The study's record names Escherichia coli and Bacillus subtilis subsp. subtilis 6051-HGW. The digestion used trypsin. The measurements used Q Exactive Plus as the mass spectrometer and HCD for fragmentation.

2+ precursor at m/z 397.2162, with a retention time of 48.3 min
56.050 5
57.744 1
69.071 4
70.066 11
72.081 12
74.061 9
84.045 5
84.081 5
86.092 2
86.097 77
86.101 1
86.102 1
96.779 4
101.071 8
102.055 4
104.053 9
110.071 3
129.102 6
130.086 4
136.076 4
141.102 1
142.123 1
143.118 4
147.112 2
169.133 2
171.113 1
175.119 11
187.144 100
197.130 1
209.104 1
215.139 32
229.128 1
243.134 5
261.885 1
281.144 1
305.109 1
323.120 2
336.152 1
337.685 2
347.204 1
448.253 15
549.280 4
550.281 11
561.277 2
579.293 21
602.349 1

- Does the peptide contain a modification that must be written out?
  Negative.

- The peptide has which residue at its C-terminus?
  Arginine [R].

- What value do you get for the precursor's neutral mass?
  792.418 Da = 2 × (m/z − 1.00728).

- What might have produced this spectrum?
  - TLMTTAR, fairly confident, 95%

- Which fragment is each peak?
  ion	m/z
a1	74.061
L/I immonium	86.097
M immonium	104.053
y1	175.119
a2	187.144
b2-H2O	197.130
b2	215.139
y2-NH3	229.128
y5-H2O(2+)	281.144
y6-H2O(2+)	337.685
y3	347.204
y4	448.253
y5-H2O	561.277
y5	579.293